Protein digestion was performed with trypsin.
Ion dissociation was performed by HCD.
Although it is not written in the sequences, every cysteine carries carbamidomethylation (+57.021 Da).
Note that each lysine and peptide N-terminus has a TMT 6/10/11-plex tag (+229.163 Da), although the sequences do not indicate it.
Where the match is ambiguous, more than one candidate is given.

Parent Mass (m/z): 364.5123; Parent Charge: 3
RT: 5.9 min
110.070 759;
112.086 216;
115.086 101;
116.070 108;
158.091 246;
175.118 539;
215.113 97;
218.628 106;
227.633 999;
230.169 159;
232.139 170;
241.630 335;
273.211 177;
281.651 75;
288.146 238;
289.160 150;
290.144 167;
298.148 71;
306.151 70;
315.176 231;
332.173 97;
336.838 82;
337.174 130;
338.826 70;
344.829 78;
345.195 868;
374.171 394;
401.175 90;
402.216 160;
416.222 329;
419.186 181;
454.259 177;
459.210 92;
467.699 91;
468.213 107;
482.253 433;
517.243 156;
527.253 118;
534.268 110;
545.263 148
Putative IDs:
* DGDREDR [very strong]
Chemical formula: C39[13C]4H71N14[15N]O18
Mass error: -5.1 ppm
Bond coverage: 6 of 6
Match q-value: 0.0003
Neutral mass: 1090.515 Da
Residues whose order the peaks leave open: none
Identified fragments: 112.086 (R-NH3 immonium), 158.091 (y1-NH3), 175.118 (y1), 230.169 (intact tag), 288.146 (y4 2+), 290.144 (y2), 337.174 (b4 2+), 345.195 (b1), 374.171 (y6 2+), 401.175 (y3-H2O), 402.216 (b2), 419.186 (y3), 459.210 (b6 2+), 517.243 (b3)